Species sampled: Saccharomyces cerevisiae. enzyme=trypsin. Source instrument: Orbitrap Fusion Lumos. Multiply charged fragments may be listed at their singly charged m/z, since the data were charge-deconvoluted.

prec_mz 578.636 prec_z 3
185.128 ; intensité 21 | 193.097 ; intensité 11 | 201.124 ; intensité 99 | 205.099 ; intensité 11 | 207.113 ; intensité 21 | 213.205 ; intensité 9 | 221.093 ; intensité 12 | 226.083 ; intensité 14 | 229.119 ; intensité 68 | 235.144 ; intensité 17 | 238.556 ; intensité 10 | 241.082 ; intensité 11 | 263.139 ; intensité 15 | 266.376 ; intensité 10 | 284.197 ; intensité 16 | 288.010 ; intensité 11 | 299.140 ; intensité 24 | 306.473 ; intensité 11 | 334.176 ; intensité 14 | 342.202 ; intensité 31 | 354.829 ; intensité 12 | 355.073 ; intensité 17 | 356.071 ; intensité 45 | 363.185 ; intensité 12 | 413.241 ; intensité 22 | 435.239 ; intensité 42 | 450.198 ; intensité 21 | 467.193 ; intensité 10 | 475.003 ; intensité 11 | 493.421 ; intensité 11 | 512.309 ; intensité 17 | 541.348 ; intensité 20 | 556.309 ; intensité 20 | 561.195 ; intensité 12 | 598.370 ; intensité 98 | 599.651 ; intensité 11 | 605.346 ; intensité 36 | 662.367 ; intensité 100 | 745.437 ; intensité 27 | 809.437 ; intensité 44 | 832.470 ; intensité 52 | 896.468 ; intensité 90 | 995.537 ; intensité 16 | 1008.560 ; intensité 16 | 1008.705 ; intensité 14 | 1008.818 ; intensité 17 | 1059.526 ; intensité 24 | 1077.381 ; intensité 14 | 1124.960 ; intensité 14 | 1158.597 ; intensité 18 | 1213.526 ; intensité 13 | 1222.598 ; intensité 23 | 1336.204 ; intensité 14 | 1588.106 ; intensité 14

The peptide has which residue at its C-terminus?
Arginine, R.

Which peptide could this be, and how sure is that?
* DLIAVYYSFGGLLM[+15.9949]R - near certain, 99%

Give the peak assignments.
int IA 185.128, a(2) 201.124, int FG 205.099, b(2) 229.119, int VY-28 235.144, int VY 263.139, int IAV 284.197, int AVY 334.176, b(3) 342.202, b(4) 413.241, y(3) 435.239, b(5) 512.309, y(5)-64 541.348, y(6)-64 598.370, y(5) 605.346, y(6) 662.367, y(7)-64 745.437, y(7) 809.437, y(8)-64 832.470, y(8) 896.468, y(9)-64 995.537, y(9) 1059.526, y(10)-64 1158.597, y(10) 1222.598

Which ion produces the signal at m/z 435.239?
m/z 435.239, ion y(3), the last 3 residues (LMR), charge 1+.

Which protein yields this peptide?
DNA-directed RNA polymerases I, II, and III subunit RPABC3 (RPB8, P20436), residues 110 to 124.

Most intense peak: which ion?
Ion y(6) is the peak at m/z 662.367: the last 6 residues (GGLLMR), charge 1+.

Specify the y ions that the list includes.
y3, y5, y6, y7, y8, y9 and y10.